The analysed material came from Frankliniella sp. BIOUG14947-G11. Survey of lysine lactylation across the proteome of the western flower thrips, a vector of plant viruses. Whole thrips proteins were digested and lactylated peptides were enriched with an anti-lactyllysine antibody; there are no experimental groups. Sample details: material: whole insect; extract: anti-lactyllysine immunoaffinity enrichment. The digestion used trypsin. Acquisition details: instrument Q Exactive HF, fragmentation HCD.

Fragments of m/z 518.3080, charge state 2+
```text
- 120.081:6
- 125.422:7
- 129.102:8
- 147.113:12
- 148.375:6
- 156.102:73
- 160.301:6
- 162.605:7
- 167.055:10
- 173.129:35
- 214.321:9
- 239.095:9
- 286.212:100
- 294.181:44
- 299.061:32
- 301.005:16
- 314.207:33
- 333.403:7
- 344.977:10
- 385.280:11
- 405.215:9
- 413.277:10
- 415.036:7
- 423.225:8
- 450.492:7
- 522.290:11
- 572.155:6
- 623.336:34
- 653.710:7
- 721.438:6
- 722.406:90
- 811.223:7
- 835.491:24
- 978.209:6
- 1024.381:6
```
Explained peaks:
  147.113 y1 +K
  294.181 y2 +F
  423.225 y3 +E
  522.290 y4 +V
  623.336 y5 +T
  722.406 y6 +V
  835.491 y7 +L
  314.207 b2 +K[Lactyl]L
  413.277 b3 +V
  129.102 y1-H2O
  405.215 y3-H2O
  173.129 a1
  286.212 a2
  385.280 a3
  120.081 imm. F
Best match: K[Lactyl]LVTVEFK
Confidence in the match: fairly confident
Other candidates: none
Modifications: lactylation on K1
Error: +0.2 ppm
Cleavages seen: 7 of 7
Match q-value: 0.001